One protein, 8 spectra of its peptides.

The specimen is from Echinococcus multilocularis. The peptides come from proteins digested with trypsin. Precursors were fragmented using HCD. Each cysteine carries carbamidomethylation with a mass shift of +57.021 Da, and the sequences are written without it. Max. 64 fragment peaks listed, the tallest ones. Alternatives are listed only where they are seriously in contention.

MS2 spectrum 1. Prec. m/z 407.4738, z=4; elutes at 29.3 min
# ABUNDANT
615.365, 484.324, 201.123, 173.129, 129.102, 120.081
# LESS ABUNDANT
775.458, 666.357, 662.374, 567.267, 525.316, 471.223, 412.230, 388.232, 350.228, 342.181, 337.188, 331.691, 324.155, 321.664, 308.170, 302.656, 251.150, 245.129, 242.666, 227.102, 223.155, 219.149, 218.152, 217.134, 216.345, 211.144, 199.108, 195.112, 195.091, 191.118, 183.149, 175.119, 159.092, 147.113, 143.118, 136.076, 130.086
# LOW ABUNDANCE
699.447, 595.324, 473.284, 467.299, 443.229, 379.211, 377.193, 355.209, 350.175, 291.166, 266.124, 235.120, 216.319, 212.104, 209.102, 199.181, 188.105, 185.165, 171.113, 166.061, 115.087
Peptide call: FPPEPNGILHIGHAK - almost certain
What each peak is:
immonium F: 120.081
y1-H2O: 129.102
y1-NH3: 130.086
y1: 147.113
y2-NH3: 201.123
a2: 217.134
y2: 218.152
b2: 245.129
int. GHA: 266.124
int. HIG: 308.170
int. PPE: 324.155
y6++: 331.691
b3: 342.181
y3: 355.209
int. IGHA: 379.211
y7++: 388.232
y4: 412.230
a4: 443.229
b4: 471.223
y9++: 473.284
y5: 525.316
y6: 662.374
y7: 775.458

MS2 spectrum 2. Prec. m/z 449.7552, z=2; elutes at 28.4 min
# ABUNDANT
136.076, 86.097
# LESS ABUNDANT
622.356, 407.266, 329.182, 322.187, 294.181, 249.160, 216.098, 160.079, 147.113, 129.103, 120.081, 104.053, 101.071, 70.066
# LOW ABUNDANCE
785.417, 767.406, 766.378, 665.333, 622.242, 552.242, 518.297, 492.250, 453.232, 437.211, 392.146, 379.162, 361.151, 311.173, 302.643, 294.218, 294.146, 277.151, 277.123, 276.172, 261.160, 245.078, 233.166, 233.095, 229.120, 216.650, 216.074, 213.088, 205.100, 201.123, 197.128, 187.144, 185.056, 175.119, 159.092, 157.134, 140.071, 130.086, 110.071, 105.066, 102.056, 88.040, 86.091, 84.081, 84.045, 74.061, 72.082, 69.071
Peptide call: LYSQLFK - almost certain
What each peak is:
immonium Q-NH3: 84.045
immonium K-NH3: 84.081
immonium L/I: 86.097
immonium Q: 101.071
immonium F: 120.081
y1-H2O: 129.103
y1-NH3: 130.086
immonium Y: 136.076
y1: 147.113
int. SQ: 216.098
int. LF-CO: 233.166
a2: 249.160
int. LF: 261.160
y2-H2O: 276.172
b2: 277.151
y2: 294.181
int. SQL-H2O: 311.173
int. SQL: 329.182
int. YSQ-H2O: 361.151
int. YSQ: 379.162
y3: 407.266
b4: 492.250
y4-NH3: 518.297
y5: 622.356
y6-H2O: 767.406
y6: 785.417

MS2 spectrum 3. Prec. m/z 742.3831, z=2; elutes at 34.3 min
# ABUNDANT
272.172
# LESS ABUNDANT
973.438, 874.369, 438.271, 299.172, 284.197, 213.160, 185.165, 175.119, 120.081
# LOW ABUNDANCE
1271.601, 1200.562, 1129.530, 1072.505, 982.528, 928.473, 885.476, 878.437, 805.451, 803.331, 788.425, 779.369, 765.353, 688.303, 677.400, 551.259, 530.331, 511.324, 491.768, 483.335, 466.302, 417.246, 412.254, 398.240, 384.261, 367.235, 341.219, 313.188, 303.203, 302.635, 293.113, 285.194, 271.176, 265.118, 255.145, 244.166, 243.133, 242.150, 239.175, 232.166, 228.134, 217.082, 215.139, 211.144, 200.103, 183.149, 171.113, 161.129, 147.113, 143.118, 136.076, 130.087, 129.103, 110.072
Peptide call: LVAAGVVADWDDPR - almost certain
What each peak is:
int. VA-CO: 143.118
int. VA: 171.113
y1: 175.119
a2: 185.165
int. AAG: 200.103
b2: 213.160
int. AGV: 228.134
int. VAA: 242.150
y2-NH3: 255.145
y2: 272.172
b3: 284.197
int. VAAG: 299.172
a5: 384.261
b5: 412.254
b6: 511.324
y5: 688.303
y6: 803.331
y7: 874.369
y8: 973.438
b10: 982.528
y9: 1072.505
y10: 1129.530
y11: 1200.562
y12: 1271.601

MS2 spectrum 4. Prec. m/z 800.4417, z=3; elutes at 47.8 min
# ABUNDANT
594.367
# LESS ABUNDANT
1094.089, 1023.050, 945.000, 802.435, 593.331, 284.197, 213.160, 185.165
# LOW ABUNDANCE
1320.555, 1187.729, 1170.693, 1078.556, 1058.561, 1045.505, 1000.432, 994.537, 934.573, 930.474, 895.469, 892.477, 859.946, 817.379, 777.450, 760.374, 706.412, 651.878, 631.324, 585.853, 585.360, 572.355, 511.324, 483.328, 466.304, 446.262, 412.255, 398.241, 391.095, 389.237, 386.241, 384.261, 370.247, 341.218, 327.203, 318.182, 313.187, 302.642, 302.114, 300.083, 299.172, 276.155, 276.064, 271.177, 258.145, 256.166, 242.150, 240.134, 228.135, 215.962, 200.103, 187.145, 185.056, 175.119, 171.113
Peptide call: LVAAGVVADWDDPRLFTLTALR - almost certain
What each peak is:
int. VA: 171.113
y1: 175.119
a2: 185.165
int. AAG: 200.103
b2: 213.160
int. AGV: 228.135
int. VAA: 242.150
int. GVV: 256.166
y2-NH3: 271.177
b3: 284.197
int. VAAG: 299.172
int. DW: 302.114
int. AGVV: 327.203
a5: 384.261
b5: 412.255
a6: 483.328
b6: 511.324
y10-H2O++: 585.360
y10-NH3++: 585.853
y10++: 594.367
y11++: 651.878
y13++: 802.435
y14++: 859.946
y15++: 895.469
y8: 934.573
y16++: 945.000
y17++: 994.537
y18++: 1023.050
y19++: 1058.561
y20++: 1094.089
y10-NH3: 1170.693
y10: 1187.729
Likely interfering peptide: KGSINMEGLDCDWDAIFGLEK (3+), giving y2 276.155, b4 386.241, y3 389.237, y4 446.262, y5 593.331, b6 631.324, y6 706.412, y7 777.450, y8 892.477, b9 930.474, b10 1045.505, y9 1078.556, b12 1320.555

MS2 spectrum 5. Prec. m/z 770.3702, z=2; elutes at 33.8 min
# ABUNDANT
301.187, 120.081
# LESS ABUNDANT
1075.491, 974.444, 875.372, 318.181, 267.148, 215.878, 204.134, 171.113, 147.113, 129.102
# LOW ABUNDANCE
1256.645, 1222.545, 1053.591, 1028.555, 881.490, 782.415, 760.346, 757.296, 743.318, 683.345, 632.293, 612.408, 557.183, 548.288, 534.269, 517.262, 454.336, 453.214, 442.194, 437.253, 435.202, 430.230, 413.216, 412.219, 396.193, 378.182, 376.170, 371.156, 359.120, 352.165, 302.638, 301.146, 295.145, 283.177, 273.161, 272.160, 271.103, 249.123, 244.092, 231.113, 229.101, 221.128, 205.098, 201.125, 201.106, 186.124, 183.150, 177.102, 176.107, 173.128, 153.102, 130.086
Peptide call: IGFFTVDQDSEPGK - almost certain
What each peak is:
immonium F: 120.081
y1-H2O: 129.102
y1-NH3: 130.086
y1: 147.113
b2-H2O: 153.102
b2: 171.113
int. TV-CO: 173.128
int. GF-CO: 177.102
y2-H2O: 186.124
int. TV: 201.125
y2: 204.134
int. GF: 205.098
int. FT-CO: 221.128
int. FT-H2O: 231.113
int. DQ: 244.092
int. FT: 249.123
int. FF-CO: 267.148
y3-H2O: 283.177
int. FF: 295.145
y3: 301.187
b3: 318.181
int. GFF: 352.165
int. DQD: 359.120
int. SEPG: 371.156
int. FFT-H2O: 378.182
int. FFT: 396.193
y4-H2O: 412.219
y4: 430.230
int. GFFT: 453.214
y5: 517.262
b5-H2O: 548.288
y6: 632.293
y7-NH3: 743.318
y7: 760.346
y8: 875.372
y9: 974.444
y10: 1075.491
Likely interfering peptide: KVIISAPSADAPMFVVGVNHEK (3+), giving y3 413.216, b4 454.336, b6 612.408, y6 683.345, y7 782.415, y8 881.490, y9 1028.555, b11 1053.591, y11 1256.645

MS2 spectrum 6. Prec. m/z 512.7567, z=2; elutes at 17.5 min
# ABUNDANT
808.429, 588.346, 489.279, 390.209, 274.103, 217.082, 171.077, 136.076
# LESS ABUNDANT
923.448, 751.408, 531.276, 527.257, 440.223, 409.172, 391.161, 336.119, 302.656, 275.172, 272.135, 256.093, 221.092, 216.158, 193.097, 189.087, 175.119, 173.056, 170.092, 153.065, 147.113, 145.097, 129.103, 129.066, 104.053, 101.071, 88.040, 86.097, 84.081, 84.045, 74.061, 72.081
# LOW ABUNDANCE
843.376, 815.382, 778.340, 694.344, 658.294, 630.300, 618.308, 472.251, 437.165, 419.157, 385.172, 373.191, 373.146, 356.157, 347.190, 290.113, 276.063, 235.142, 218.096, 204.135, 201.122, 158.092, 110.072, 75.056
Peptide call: TDGYVVTNR - almost certain
What each peak is:
immonium V: 72.081
a1: 74.061
immonium D: 88.040
immonium Y: 136.076
y1-NH3: 158.092
int. DG: 173.056
y1: 175.119
a2: 189.087
int. GY-CO: 193.097
int. VT: 201.122
b2: 217.082
int. GY: 221.092
b3-H2O: 256.093
y2-NH3: 272.135
b3: 274.103
int. DGY: 336.119
y3: 390.209
a4: 409.172
b4-H2O: 419.157
b4: 437.165
y4-NH3: 472.251
y4: 489.279
y5: 588.346
y6: 751.408
y7: 808.429

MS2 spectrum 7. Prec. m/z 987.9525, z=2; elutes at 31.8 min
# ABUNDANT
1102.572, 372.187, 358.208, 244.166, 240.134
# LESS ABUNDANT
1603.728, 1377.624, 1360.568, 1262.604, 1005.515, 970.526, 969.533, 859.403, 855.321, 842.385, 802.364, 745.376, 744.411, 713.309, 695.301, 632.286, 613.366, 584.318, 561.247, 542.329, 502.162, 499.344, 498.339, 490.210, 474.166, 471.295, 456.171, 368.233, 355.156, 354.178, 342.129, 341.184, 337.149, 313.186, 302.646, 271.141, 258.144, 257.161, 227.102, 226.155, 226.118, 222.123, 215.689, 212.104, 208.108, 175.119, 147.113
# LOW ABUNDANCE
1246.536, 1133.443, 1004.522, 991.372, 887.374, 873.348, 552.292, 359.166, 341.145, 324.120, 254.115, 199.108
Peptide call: EKNPEDCPGGFMAALNPK - almost certain
What each peak is:
y1: 147.113
int. PE-CO: 199.108
int. NP: 212.104
y2-H2O: 226.155
int. PE: 227.102
b2-H2O: 240.134
y2: 244.166
b2: 258.144
int. PED-H2O: 324.120
int. NPE: 341.145
y3-NH3: 341.184
int. PED: 342.129
b3-H2O: 354.178
y3: 358.208
b3: 372.187
int. NPED: 456.171
y4: 471.295
int. PGGFM: 490.210
int. PEDC: 502.162
y5: 542.329
int. PGGFMA: 561.247
y6: 613.366
b6-H2O: 695.301
b6: 713.309
y7: 744.411
y15++: 802.364
b7-H2O: 855.321
b7: 873.348
y10: 1005.515
y11: 1102.572
y12: 1262.604
y13: 1377.624
y15: 1603.728

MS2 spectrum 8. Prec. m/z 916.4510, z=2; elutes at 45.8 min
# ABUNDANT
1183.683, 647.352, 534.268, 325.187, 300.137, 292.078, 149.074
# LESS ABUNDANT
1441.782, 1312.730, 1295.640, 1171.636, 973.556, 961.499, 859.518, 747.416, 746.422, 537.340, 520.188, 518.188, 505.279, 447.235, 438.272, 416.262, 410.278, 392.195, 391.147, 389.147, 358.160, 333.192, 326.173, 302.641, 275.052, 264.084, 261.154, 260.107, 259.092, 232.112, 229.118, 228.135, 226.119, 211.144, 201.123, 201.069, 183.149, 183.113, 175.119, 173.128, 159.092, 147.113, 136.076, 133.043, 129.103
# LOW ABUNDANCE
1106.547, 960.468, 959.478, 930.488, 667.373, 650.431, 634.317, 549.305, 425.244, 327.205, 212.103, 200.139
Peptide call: MCVEEPLNLVISNWK - highly likely
What each peak is:
y1-H2O: 129.103
immonium C(cam): 133.043
y1: 147.113
immonium W: 159.092
a2: 264.084
b2: 292.078
int. PLN: 325.187
int. NLV: 327.205
y2: 333.192
int. VEE: 358.160
int. CVE: 389.147
b3: 391.147
int. PLNL: 438.272
y3: 447.235
int. CVEE: 518.188
b4: 520.188
y4: 534.268
int. PLNLV: 537.340
y5: 647.352
y6: 746.422
y8: 973.556
y10: 1183.683
y11: 1312.730
y12: 1441.782

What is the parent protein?
glutamine--tRNA ligase (EmuJ_000248300, A0A087W1R7).

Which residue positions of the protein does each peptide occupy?
TDGYVVTNR (24-32), FPPEPNGILHIGHAK (52-66), LVAAGVVADWDDPR (286-299), LVAAGVVADWDDPRLFTLTALR (286-307), MCVEEPLNLVISNWK (353-367), LYSQLFK (479-485), EKNPEDCPGGFMAALNPK (486-503), IGFFTVDQDSEPGK (531-544).

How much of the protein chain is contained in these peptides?
Sequence coverage is 17% (100 of 601 residues).